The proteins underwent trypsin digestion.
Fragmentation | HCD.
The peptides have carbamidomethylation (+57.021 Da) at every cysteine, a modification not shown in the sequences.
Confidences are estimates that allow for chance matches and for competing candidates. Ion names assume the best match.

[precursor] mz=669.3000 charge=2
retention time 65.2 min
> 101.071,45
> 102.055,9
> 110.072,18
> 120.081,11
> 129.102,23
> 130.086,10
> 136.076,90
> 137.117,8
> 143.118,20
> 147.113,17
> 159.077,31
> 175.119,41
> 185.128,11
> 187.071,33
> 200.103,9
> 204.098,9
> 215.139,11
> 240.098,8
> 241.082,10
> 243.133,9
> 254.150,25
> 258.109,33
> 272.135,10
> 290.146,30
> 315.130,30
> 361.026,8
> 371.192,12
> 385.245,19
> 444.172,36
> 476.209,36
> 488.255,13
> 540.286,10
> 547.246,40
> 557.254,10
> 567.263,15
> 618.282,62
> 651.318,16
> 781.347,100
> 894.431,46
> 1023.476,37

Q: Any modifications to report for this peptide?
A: Reportable modification: yes; deamidation on N11.

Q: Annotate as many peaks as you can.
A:
m/z 175.119: y1 +R
m/z 290.146: y2 +N(+0.98)
m/z 476.209: y4 +GE
m/z 547.246: y5 +A
m/z 618.282: y6 +A
m/z 781.347: y7 +Y
m/z 894.431: y8 +L
m/z 1023.476: y9 +E
m/z 187.071: b2 +DA
m/z 315.130: b3 +Q
m/z 444.172: b4 +E
m/z 557.254: b5 +L
m/z 272.135: y2-H2O
m/z 567.263: y10-H2O++
m/z 159.077: a2
m/z 200.103: internal AQ
m/z 215.139: internal EL-CO
m/z 240.098: internal QE-H2O
m/z 243.133: internal EL
m/z 258.109: internal QE
m/z 371.192: internal QEL
m/z 101.071: Imm-Q
m/z 102.055: Imm-E
m/z 136.076: Imm-Y

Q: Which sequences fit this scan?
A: DAQELYAAGEN(+0.98)R [99%]

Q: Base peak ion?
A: The m/z 781.347 peak is y7, meaning the last 7 residues (YAAGENR), charge 1+.